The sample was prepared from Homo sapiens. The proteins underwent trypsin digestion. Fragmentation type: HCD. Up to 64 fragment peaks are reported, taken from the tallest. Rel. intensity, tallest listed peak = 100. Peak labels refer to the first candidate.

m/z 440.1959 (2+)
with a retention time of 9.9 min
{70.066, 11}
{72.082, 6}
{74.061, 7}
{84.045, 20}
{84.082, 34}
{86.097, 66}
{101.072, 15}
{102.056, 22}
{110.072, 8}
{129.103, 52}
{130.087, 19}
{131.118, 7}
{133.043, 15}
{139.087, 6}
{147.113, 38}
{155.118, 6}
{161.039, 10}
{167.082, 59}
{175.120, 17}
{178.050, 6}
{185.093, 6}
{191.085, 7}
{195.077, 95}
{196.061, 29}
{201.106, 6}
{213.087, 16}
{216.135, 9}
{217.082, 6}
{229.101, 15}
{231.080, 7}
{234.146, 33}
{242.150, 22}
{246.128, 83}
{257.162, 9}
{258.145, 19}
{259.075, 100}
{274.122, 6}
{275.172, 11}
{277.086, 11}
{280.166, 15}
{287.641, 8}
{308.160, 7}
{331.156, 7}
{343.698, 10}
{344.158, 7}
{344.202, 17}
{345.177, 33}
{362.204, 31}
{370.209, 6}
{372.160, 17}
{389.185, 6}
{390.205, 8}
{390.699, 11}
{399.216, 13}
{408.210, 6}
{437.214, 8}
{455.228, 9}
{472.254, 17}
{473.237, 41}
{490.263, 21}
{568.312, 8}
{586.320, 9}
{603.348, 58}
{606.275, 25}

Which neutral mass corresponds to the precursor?
Neutral mass = 2 × (m/z − 1.00728) = 878.377 Da.

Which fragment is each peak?
imm E-H2O = 84.045 | imm K-NH3 = 84.082 | imm L/I = 86.097 | imm Q = 101.072 | imm E = 102.056 | y1-H2O = 129.103 | y1-NH3 = 130.087 | a1 = 133.043 | y1 = 147.113 | a2 = 246.128 | y2-H2O = 257.162 | y2-NH3 = 258.145 | b2 = 274.122 | y2 = 275.172 | y3 = 390.205 | y5 = 606.275

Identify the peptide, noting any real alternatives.
1. C(cam)ISEDQK, probability 99%

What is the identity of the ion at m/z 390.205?
The ion y3 gives the peak at m/z 390.205; it corresponds to the last 3 residues (DQK), charge 1+.